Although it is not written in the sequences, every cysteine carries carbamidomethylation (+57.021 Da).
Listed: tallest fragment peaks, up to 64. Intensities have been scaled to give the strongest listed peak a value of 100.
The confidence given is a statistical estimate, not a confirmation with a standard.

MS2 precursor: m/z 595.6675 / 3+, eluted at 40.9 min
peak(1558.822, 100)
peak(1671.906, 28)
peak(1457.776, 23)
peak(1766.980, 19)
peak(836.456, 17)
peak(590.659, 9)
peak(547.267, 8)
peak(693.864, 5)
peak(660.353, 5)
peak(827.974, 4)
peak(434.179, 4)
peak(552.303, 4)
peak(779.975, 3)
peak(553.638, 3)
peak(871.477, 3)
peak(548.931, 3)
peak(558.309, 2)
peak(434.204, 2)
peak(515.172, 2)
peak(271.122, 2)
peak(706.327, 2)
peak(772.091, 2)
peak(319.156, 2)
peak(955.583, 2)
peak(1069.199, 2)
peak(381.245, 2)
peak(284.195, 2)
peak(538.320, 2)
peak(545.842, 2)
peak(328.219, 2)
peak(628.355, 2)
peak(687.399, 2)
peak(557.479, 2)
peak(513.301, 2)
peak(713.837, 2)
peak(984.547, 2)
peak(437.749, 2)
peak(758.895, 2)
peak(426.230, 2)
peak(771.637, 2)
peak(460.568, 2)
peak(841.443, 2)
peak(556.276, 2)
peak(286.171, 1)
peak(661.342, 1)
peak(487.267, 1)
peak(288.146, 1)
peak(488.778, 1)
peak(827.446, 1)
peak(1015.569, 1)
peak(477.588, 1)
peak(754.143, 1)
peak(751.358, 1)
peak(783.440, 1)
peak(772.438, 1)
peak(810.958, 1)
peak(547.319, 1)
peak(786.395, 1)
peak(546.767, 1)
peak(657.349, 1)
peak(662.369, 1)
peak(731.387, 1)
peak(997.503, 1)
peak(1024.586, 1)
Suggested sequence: ILTAMRPGATLLLDDGK
Est. probability: 99%
Formula: C78H137N21O24S | Calculated monoisotopic mass: 1783.9866 Da | Precursor mass error: -3.3 ppm | Intensity explained: 64% | Source protein: Pyruvate kinase (CCNA_02130, A0A0H3C915) | Location: 114-130 | Measured neutral mass: 1783.981 Da
Identified fragments:
internal MR 288.15
y3 319.16
b3 328.22
b4-18 381.25
y8^2+ 437.75
y5 547.27
y12^2+ 628.36
y6 660.35
y13^2+ 693.86
b7 783.44
b16-18^2+ 810.96
y16-18^2+ 827.45
y16^2+ 836.46
y10-18 984.55
y14 1457.78
y15 1558.82
y16 1671.91

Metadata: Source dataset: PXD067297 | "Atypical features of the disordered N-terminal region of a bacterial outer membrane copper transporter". The biological source of the sample is Caulobacter vibrioides NA1000. The digest was prepared with trypsin. Which instrument? timsTOF Pro.